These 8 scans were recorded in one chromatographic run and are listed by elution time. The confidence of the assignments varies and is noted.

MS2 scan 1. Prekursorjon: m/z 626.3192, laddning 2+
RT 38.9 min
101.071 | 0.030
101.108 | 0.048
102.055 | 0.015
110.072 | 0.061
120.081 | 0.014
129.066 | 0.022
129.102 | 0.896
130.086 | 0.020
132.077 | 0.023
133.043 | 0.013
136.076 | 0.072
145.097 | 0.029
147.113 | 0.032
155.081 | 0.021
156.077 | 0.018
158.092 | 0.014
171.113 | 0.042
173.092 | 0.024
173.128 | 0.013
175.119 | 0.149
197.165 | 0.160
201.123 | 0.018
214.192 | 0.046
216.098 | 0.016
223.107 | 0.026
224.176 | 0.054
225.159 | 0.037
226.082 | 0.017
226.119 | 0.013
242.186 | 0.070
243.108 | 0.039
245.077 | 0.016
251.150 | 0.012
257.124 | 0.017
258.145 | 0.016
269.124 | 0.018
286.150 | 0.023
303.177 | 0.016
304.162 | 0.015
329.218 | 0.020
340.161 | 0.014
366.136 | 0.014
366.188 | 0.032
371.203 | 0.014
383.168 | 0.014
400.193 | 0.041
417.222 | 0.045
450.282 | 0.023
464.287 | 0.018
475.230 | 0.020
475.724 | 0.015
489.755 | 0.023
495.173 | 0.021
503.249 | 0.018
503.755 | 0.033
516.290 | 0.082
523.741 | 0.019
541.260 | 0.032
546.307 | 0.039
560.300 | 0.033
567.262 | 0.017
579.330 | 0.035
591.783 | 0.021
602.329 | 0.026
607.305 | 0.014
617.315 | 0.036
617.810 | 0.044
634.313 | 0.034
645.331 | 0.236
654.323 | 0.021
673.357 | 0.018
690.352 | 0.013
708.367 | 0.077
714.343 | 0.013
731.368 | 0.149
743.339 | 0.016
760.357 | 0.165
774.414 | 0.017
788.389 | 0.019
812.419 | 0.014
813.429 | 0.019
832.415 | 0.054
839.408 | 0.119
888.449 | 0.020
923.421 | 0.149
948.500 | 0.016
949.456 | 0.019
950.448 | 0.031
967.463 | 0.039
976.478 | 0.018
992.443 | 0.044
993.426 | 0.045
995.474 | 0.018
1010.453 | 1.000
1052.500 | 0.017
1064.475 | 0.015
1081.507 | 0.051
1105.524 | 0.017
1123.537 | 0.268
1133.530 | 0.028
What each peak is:
| m/z | ion |
|---|---|
| 101.071 | imm Q |
| 101.108 | a1 |
| 102.055 | imm E |
| 136.076 | imm Y |
| 158.092 | y1-NH3 |
| 173.128 | internal IS-CO |
| 175.119 | y1 |
| 201.123 | internal IS |
| 214.192 | a2 |
| 224.176 | b2-H2O |
| 225.159 | b2-NH3 |
| 242.186 | b2 |
| 243.108 | internal NQ |
| 245.077 | internal DE |
| 286.150 | y2-NH3 |
| 303.177 | y2 |
| 329.218 | b3 |
| 400.193 | y3-NH3 |
| 417.222 | y3 |
| 475.230 | b8++ |
| 495.173 | internal SYDE |
| 516.290 | y4 |
| 607.305 | b5 |
| 617.315 | prec-H2O++ |
| 617.810 | prec-NH3++ |
| 645.331 | y5 |
| 760.357 | y6 |
| 923.421 | y7 |
| 949.456 | b8 |
| 992.443 | y8-H2O |
| 993.426 | y8-NH3 |
| 1010.453 | y8 |
| 1105.524 | y9-H2O |
| 1123.537 | y9 |
Putative peptide: KISYDEVNQR - firm, 99%

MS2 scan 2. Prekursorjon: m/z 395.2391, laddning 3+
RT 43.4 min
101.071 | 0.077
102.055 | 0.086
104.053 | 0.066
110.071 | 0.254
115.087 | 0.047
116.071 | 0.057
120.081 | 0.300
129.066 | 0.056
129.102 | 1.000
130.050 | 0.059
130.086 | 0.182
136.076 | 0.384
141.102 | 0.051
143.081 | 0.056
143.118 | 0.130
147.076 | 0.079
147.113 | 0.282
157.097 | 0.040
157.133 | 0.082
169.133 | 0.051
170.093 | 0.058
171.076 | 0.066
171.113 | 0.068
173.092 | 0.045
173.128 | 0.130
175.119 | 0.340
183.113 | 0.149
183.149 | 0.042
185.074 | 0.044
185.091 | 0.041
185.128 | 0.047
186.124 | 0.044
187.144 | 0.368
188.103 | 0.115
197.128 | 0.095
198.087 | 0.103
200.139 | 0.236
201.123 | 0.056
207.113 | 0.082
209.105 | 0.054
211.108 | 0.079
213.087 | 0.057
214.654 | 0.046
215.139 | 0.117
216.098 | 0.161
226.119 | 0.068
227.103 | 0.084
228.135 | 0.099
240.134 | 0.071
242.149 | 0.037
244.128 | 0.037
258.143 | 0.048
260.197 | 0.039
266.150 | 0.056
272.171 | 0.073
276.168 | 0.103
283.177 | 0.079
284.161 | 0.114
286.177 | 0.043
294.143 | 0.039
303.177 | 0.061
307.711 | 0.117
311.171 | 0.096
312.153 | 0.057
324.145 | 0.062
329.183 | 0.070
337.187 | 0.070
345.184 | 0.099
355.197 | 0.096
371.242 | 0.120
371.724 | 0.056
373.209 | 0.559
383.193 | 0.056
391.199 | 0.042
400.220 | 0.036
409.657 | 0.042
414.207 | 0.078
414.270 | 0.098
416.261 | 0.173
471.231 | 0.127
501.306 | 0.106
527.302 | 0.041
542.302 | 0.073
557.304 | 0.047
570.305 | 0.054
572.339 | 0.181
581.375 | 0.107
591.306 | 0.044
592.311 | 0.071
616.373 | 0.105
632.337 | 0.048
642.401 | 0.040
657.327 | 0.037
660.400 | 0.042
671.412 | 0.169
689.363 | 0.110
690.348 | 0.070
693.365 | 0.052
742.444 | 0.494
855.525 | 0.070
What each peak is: none
Putative peptide: no peptide assigned

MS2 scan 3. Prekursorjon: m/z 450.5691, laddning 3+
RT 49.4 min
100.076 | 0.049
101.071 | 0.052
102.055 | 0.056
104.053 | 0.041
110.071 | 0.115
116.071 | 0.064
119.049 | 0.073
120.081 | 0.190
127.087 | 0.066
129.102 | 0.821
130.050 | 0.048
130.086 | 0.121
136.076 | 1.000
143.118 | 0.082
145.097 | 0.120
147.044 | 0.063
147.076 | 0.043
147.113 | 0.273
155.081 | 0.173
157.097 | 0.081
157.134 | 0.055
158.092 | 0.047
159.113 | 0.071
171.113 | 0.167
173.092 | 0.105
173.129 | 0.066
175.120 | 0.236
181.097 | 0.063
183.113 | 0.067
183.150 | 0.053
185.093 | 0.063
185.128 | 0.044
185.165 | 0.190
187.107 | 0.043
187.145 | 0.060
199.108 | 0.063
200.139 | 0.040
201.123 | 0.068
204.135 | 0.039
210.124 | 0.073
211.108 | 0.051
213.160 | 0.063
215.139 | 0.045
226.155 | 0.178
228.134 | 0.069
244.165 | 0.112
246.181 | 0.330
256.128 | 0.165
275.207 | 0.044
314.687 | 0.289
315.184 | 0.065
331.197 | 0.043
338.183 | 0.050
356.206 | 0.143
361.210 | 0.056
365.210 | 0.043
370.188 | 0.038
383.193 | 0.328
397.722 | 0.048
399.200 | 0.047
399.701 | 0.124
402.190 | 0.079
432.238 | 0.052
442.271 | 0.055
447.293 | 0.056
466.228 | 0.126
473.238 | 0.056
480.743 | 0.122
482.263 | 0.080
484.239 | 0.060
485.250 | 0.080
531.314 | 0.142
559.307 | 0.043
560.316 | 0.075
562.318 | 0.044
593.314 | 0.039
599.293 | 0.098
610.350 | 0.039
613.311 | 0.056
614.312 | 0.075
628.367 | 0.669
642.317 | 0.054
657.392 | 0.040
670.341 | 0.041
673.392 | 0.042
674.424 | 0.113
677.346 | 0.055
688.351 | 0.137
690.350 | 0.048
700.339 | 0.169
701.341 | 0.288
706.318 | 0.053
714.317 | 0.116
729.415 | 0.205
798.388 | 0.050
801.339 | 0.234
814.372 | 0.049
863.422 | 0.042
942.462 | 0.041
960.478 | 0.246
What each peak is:
| m/z | ion |
|---|---|
| 129.102 | y1-H2O |
| 130.086 | y1-NH3 |
| 136.076 | imm Y |
| 147.113 | y1 |
| 275.207 | y2 |
| 447.293 | y4 |
| 480.743 | y8++ |
| 562.318 | y5 |
| 593.314 | y10++ |
| 677.346 | y6 |
| 863.422 | y7 |
| 942.462 | y8-H2O |
| 960.478 | y8 |
Putative peptide: YPKPWDDATKK at M+1 - firm, 99%

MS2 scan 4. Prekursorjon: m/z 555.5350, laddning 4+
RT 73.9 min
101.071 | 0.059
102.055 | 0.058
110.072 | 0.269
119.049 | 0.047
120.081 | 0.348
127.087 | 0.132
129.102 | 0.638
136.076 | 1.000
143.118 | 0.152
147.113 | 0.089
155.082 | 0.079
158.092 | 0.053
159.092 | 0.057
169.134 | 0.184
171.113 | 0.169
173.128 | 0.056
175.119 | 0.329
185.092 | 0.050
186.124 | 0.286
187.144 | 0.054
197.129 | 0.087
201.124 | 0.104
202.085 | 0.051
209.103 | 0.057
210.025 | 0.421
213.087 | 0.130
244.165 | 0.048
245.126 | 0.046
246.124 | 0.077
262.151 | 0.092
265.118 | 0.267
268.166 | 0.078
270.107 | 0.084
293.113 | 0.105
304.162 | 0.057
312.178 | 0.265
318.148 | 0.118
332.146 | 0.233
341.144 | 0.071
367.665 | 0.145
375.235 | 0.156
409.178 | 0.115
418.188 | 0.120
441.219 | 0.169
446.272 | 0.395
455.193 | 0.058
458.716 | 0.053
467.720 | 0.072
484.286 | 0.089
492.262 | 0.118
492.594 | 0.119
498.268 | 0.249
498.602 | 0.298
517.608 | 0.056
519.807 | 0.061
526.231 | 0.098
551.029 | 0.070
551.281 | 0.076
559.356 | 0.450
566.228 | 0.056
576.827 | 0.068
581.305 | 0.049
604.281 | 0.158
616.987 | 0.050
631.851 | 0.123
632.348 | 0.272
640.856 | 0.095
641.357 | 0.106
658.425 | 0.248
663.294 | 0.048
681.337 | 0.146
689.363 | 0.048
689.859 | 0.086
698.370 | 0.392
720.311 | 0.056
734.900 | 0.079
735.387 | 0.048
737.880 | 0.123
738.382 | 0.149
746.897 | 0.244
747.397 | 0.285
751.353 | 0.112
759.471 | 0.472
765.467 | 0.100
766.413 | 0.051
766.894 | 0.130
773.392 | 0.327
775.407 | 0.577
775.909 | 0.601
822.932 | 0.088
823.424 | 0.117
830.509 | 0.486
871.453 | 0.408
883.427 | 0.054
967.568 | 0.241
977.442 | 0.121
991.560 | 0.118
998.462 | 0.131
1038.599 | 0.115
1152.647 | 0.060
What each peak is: none
Putative peptide: unknown

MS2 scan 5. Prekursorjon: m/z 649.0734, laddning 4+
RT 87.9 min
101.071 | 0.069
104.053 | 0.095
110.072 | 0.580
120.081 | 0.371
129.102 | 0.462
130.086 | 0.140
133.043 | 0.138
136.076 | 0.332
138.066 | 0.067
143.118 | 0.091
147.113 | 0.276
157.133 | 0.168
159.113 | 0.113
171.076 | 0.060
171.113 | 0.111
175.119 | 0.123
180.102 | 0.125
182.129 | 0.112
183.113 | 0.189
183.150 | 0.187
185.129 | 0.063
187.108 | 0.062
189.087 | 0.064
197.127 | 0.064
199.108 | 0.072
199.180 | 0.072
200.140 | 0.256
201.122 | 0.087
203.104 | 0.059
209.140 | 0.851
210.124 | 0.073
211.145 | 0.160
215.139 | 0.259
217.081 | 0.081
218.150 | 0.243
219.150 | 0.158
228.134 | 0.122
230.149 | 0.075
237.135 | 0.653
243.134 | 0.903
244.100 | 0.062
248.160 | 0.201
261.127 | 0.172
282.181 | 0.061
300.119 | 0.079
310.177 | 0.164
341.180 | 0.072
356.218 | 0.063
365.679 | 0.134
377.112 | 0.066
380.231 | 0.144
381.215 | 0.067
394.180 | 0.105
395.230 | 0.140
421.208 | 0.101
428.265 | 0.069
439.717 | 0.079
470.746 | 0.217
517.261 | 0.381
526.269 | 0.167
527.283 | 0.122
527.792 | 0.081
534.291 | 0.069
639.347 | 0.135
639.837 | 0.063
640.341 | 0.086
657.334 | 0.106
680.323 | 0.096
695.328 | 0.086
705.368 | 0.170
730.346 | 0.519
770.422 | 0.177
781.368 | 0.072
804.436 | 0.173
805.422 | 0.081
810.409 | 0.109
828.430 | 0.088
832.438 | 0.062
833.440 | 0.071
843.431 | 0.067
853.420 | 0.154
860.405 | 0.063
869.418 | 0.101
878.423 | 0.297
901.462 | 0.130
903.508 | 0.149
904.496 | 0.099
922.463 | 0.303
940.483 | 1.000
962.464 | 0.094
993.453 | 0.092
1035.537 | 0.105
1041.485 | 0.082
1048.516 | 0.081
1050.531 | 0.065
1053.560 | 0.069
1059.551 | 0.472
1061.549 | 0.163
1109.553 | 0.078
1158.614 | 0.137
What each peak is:
| m/z | ion |
|---|---|
| 101.071 | a1 |
| 104.053 | imm M |
| 129.102 | y1-H2O |
| 130.086 | y1-NH3 |
| 133.043 | imm C(cam) |
| 136.076 | imm Y |
| 147.113 | y1 |
| 200.140 | a2 |
| 201.122 | y2-NH3 |
| 210.124 | b2-H2O |
| 218.150 | y2 |
| 228.134 | b2 |
| 300.119 | internal PSD |
| 310.177 | b3-NH3 |
| 341.180 | internal PDK |
| 377.112 | internal C[+57.0215]TD |
| 380.231 | b4-H2O |
| 381.215 | b4-NH3 |
| 439.717 | y8++ |
| 517.261 | y5 |
| 680.323 | y6 |
| 781.368 | y7 |
| 853.420 | y15++ |
| 860.405 | y8-H2O |
| 869.418 | b8-H2O |
| 878.423 | y8 |
| 993.453 | y9 |
| 1041.485 | y18++ |
Putative peptide: QVVALC[+57.0215]TDPDKLMKDPTYPSDAK at M+1 - good, 90%

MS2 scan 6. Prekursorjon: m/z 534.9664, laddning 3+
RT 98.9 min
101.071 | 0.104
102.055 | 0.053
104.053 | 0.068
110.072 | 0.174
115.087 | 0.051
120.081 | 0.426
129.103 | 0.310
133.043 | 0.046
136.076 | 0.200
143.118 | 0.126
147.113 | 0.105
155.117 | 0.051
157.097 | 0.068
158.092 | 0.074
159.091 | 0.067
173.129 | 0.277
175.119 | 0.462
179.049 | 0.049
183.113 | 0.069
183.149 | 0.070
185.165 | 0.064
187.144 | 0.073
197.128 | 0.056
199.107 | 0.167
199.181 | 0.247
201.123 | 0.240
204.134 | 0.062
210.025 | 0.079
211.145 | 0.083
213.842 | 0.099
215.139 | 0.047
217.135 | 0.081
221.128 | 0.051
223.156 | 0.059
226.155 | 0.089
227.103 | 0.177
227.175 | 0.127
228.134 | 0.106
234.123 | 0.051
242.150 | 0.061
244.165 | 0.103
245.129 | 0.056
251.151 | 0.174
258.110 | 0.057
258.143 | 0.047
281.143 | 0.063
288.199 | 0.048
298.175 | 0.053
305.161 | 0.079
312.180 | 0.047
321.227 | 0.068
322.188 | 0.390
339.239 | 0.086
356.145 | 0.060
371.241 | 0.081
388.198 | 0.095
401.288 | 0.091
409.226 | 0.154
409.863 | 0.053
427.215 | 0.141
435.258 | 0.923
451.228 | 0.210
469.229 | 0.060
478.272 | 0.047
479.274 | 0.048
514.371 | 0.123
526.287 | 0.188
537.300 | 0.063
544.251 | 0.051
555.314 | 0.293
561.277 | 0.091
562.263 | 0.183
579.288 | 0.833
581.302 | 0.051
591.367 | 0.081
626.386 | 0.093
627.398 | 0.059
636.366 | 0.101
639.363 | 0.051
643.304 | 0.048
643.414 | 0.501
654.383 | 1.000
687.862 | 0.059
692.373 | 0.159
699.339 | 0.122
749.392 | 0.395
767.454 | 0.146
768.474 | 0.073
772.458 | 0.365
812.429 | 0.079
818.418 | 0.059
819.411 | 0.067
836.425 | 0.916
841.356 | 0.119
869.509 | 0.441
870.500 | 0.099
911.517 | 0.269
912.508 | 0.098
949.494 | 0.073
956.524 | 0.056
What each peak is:
| m/z | ion |
|---|---|
| 101.071 | imm Q |
| 102.055 | imm E |
| 120.081 | imm F |
| 158.092 | y1-NH3 |
| 173.129 | internal LS-CO |
| 175.119 | y1 |
| 183.113 | internal LS-H2O |
| 183.149 | internal PL-CO |
| 201.123 | internal LS |
| 211.145 | internal PL |
| 226.155 | b2 |
| 242.150 | internal IQ |
| 258.110 | internal QE |
| 258.143 | internal ISG |
| 281.143 | y4-H2O++ |
| 298.175 | internal PLS |
| 305.161 | y2-NH3 |
| 321.227 | b3-H2O |
| 322.188 | y2 |
| 339.239 | b3 |
| 427.215 | internal PLSE |
| 451.228 | y3 |
| 526.287 | internal PLSEV |
| 537.300 | b5-H2O |
| 555.314 | b5 |
| 561.277 | y4-H2O |
| 562.263 | y4-NH3 |
| 579.288 | y4 |
| 626.386 | a6 |
| 636.366 | b6-H2O |
| 654.383 | b6 |
| 692.373 | y5 |
| 749.392 | y6 |
| 818.418 | y7-H2O |
| 836.425 | y7 |
| 911.517 | b9 |
Putative peptide: KPLSEVISGIQEFR - firm, 99%

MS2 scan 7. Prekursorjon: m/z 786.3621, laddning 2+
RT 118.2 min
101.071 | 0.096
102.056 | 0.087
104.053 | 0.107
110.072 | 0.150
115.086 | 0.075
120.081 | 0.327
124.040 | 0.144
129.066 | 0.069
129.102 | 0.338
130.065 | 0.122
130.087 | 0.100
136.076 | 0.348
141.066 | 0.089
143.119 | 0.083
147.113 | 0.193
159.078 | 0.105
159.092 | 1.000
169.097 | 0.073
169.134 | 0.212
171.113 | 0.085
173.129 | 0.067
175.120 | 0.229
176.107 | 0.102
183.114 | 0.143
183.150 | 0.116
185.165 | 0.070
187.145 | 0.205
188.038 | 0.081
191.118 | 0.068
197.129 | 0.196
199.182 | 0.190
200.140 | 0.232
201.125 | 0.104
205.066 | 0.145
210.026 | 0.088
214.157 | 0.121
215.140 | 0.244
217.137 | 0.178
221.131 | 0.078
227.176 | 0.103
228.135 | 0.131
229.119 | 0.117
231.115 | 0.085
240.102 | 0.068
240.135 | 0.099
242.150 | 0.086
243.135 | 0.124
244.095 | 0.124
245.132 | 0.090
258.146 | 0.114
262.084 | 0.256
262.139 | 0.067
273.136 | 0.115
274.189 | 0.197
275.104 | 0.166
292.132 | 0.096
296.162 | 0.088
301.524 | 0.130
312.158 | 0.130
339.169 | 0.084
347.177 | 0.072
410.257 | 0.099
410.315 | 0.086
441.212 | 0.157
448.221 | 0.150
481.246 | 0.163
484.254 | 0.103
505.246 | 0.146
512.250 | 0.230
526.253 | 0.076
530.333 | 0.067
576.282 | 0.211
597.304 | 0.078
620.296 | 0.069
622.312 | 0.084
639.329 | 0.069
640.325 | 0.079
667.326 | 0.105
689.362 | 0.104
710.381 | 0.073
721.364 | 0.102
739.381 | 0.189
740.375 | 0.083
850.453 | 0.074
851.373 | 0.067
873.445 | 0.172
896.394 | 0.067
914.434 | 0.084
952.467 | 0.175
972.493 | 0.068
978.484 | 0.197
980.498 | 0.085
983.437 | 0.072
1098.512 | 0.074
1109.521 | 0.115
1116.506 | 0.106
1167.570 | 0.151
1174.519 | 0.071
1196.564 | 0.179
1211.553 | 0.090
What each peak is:
| m/z | ion |
|---|---|
| 104.053 | imm M |
| 129.102 | y1-H2O |
| 130.087 | y1-NH3 |
| 141.066 | b2-CH4SO |
| 147.113 | y1 |
| 159.092 | imm W |
| 205.066 | b2 |
| 240.135 | internal GLS-H2O |
| 242.150 | internal IAG |
| 258.146 | internal GLS |
| 262.084 | b3 |
| 262.139 | y2 |
| 448.221 | y3 |
| 505.246 | y4 |
| 576.282 | y5 |
| 689.362 | y6 |
| 978.484 | y9 |
| 1109.521 | y10 |
| 1196.564 | y11 |
Putative peptide: GM[+15.9949]GLSMGTMIAGWDK at M+1 - firm, 99%

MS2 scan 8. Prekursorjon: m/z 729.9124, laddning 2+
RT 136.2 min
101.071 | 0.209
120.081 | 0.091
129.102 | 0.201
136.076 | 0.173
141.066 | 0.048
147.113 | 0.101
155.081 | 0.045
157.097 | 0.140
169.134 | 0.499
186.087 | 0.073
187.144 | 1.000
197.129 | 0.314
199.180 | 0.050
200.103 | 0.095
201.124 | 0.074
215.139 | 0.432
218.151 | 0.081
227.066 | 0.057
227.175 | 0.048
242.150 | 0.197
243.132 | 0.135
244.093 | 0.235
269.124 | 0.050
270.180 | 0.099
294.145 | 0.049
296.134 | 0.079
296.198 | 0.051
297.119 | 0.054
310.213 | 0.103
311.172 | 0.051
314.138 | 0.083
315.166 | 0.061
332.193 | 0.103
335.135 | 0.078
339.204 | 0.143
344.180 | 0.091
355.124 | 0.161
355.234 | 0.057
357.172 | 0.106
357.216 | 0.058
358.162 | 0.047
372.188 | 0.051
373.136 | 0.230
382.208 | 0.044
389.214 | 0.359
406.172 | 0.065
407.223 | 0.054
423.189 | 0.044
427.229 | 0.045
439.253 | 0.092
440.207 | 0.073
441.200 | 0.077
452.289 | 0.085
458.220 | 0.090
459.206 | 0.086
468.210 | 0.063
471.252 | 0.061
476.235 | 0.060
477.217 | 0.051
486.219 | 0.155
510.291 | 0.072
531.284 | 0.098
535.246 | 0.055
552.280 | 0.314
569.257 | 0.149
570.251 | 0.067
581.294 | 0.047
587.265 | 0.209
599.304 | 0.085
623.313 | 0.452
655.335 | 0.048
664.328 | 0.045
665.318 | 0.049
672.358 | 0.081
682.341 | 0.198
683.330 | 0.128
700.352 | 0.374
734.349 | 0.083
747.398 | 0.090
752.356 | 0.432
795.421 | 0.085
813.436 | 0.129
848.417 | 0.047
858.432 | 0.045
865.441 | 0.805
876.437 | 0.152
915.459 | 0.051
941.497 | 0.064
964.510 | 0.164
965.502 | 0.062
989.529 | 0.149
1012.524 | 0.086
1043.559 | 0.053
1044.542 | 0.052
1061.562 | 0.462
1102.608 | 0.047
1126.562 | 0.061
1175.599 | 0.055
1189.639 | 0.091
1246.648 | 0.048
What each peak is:
| m/z | ion |
|---|---|
| 129.102 | a1 |
| 147.113 | y1 |
| 157.097 | b1 |
| 201.124 | y2-NH3 |
| 218.151 | y2 |
| 270.180 | b2 |
| 339.204 | b3-H2O |
| 357.216 | b3 |
| 452.289 | b4-H2O |
| 458.220 | y5-NH3 |
| 747.398 | y8 |
| 858.432 | y9-H2O |
| 876.437 | y9 |
| 989.529 | y10 |
| 1102.608 | y11 |
| 1189.639 | y12 |
Putative peptide: [+43.0058]-ILSLIESGKAEGAK - tentative, 40%

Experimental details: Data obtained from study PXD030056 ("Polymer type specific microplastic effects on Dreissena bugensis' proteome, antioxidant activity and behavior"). Sample origin: Dreissena rostriformis bugensis. Sample details: material: digestive gland. For digestion, trypsin was used. The instrument used was Q Exactive HF-X.